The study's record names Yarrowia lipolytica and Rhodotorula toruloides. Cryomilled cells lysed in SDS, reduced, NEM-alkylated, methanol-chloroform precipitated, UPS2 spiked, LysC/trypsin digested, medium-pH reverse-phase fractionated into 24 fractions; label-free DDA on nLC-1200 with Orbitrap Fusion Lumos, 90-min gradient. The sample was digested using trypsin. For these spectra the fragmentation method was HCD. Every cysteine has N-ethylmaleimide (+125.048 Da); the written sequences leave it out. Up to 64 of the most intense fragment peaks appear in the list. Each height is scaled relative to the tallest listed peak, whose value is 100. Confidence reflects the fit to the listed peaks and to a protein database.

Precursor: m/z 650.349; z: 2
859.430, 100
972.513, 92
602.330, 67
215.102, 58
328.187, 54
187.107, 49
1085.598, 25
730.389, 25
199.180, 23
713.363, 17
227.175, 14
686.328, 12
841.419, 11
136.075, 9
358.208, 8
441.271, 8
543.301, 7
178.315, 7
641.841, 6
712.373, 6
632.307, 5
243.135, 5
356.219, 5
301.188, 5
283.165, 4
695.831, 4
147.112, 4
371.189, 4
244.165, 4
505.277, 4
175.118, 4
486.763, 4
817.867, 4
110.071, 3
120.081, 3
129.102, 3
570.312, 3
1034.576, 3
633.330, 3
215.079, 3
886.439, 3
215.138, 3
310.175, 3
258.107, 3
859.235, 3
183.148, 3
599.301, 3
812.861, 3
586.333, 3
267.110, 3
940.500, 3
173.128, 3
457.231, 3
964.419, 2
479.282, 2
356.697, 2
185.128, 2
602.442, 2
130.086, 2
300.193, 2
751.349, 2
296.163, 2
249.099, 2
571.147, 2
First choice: N[+0.9840]VIIEQPFGGPK
Probability: 0.98
Molecular formula: C60H94N14O18
Theoretical neutral mass: 1298.6871 Da
Backbone bonds with an ion: 10 of 11
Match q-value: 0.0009
Observed mass: 1298.683 Da
What each peak is:
* 120.081 = F immonium
* 129.102 = y1-H2O
* 130.086 = y1-NH3
* 147.112 = y1
* 187.107 = a2
* 199.180 = II-CO internal
* 215.102 = b2
* 215.138 = IE-CO internal
* 227.175 = II internal
* 243.135 = IE internal
* 244.165 = y2
* 258.107 = EQ internal
* 300.193 = a3
* 301.188 = y3
* 310.175 = b3-H2O
* 328.187 = b3
* 356.219 = IIE internal
* 358.208 = y4
* 441.271 = b4
* 486.763 = y9²⁺
* 505.277 = y5
* 543.301 = y10²⁺
* 570.312 = b5
* 602.330 = y6
* 641.841 = parent-NH3²⁺
* 713.363 = y7-NH3
* 730.389 = y7
* 841.419 = y8-H2O
* 859.430 = y8
* 972.513 = y9
* 1085.598 = y10